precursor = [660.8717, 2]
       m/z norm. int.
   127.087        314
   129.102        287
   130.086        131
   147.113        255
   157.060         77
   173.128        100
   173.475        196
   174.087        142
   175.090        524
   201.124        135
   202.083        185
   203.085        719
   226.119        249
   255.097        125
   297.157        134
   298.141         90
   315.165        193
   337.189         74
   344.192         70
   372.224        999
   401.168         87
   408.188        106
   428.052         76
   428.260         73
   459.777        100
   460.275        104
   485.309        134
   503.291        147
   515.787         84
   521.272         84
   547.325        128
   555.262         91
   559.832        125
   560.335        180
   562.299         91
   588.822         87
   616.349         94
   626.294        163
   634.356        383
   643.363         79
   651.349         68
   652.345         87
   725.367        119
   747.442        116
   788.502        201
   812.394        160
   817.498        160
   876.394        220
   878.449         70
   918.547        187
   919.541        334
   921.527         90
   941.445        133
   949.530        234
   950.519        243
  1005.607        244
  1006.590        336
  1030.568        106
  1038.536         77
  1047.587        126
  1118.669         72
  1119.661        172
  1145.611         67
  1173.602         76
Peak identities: y1 (147.11), y3 (372.22), y4 (485.31), y7 (817.50), y8 (918.55), y8²⁺ (459.78), y9²⁺ (503.29), y10 (1118.67), y10²⁺ (559.83), b2 (203.09), b9 (949.53), y1-H2O (129.10), y1-NH3 (130.09), y11-H2O²⁺ (616.35), a2 (175.09), a9 (921.53), y8²⁺ isotope (460.28)
Best match: AMLSTGFKIPQK
Match probability: 0.99
PTMs: none | Elemental formula: C60H101N15O16S | Calculated mass: 1319.7271 Da | Precursor error: +1.3 ppm | Explained intensity: 39% | Bonds covered: 7 of 11 | Protein match: Carbamoyl-phosphate synthase [ammonia], mitochondrial (Cps1, Q8C196) | Organism: Mus musculus | Residues the ladder does not order: A1-M2, G6-K8, P10-Q11

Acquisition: The sample was prepared from Mus musculus. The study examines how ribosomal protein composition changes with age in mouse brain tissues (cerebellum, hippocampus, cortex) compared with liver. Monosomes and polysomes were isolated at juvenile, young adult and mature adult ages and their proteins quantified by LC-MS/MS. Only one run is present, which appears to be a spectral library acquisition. Conditions of this sample: strain: CD-1 IGS. The protease here was trypsin. Instrument used: Orbitrap Fusion.